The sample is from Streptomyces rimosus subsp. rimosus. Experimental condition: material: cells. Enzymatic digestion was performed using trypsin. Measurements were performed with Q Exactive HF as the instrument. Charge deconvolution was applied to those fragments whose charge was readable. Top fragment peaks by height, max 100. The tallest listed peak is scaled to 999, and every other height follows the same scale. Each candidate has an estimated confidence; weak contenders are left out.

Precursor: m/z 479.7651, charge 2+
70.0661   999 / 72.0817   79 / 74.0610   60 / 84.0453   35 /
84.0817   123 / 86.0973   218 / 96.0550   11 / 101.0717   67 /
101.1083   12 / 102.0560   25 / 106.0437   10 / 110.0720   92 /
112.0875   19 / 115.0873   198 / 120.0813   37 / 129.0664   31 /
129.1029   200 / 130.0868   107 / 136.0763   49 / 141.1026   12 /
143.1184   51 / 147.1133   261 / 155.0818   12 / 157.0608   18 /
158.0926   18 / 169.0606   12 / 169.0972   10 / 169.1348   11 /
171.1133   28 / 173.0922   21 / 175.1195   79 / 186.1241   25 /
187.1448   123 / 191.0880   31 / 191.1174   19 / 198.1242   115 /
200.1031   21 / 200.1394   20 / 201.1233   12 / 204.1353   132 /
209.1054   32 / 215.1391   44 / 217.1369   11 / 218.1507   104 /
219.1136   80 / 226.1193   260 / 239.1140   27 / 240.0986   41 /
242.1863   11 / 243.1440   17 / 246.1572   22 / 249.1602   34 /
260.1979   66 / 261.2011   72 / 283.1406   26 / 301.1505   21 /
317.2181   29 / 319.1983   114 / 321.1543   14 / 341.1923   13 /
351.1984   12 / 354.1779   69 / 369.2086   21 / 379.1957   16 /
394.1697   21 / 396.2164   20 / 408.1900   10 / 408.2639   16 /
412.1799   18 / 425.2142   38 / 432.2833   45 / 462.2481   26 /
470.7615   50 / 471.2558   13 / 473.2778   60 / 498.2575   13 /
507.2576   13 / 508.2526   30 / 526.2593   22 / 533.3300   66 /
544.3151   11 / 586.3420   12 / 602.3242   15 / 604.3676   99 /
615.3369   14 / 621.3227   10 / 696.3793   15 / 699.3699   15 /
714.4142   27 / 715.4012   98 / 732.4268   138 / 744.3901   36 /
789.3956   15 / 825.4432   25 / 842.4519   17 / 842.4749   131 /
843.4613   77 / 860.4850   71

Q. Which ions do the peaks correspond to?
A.
  147.1133 y1
  473.2778 y5
  544.3151 y6
  615.3369 y7
  744.3901 y8
  215.1391 b2
  129.1029 y1-H2O
  130.0868 y1-NH3
  74.0610 a1
  187.1448 a2
  470.7615 parent-H2O²⁺
  471.2558 parent-NH3²⁺
  226.1193 internal PAG
  70.0661 immonium P
  84.0453 immonium E-H2O
  84.0817 immonium K-NH3
  86.0973 immonium L/I
  101.1083 immonium K
  102.0560 immonium E

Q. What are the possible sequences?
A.
#1 TLEAAPAGTK [0.95]

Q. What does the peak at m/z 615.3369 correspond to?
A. Identity of m/z 615.3369: y7 - the last 7 residues (AAPAGTK), charge 1+.